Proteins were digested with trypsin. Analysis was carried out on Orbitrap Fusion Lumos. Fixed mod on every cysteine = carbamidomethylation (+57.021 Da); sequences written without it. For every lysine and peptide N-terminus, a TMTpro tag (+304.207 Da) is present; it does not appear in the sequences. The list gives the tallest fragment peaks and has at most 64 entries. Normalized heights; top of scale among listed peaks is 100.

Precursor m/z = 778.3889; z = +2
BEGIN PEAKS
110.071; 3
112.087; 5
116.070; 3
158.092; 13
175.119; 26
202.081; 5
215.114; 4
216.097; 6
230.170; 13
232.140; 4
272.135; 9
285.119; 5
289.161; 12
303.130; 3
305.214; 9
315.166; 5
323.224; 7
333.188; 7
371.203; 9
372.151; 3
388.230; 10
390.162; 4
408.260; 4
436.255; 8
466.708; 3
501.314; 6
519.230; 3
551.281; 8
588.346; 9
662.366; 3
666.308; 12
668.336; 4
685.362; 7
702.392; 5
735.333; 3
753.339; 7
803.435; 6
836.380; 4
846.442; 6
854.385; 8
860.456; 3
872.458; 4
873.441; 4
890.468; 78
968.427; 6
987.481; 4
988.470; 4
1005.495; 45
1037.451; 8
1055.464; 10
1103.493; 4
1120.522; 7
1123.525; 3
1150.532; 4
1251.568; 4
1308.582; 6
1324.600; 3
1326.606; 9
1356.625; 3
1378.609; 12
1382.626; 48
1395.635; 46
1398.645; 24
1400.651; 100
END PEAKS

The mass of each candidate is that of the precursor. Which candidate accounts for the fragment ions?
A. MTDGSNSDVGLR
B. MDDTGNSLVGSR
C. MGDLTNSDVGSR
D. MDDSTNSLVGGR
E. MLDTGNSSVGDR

MDDSTNSLVGGR, labeled D. b and y ions matched to peaks: 3 for A, 7 for B, 3 for C, 18 for D and 3 for E.

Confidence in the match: confident
Assignments:
| m/z | ion |
|---|---|
| 112.09 | imm. R-NH3 |
| 158.09 | y1-NH3 |
| 175.12 | y1 |
| 202.08 | int NS |
| 215.11 | y2-NH3 |
| 216.10 | int TN |
| 232.14 | y2 |
| 272.14 | y3-NH3 |
| 285.12 | int STN-H2O |
| 289.16 | y3 |
| 303.13 | int STN |
| 305.21 | intact tag |
| 315.17 | int NSL |
| 371.20 | y4-NH3 |
| 388.23 | y4 |
| 390.16 | int STNS |
| 408.26 | a1 |
| 436.26 | b1 |
| 501.31 | y5 |
| 551.28 | b2 |
| 588.35 | y6 |
| 666.31 | b3 |
| 685.36 | y7-NH3 |
| 702.39 | y7 |
| 735.33 | b4-H2O |
| 753.34 | b4 |
| 803.44 | y8 |
| 836.38 | b5-H2O |
| 854.39 | b5 |
| 872.46 | y9-H2O |
| 873.44 | y9-NH3 |
| 890.47 | y9 |
| 968.43 | b6 |
| 987.48 | y10-H2O |
| 988.47 | y10-NH3 |
| 1005.50 | y10 |
| 1037.45 | b7-H2O |
| 1055.46 | b7 |
| 1103.49 | y11-NH3 |
| 1120.52 | y11 |
| 1150.53 | b8-H2O |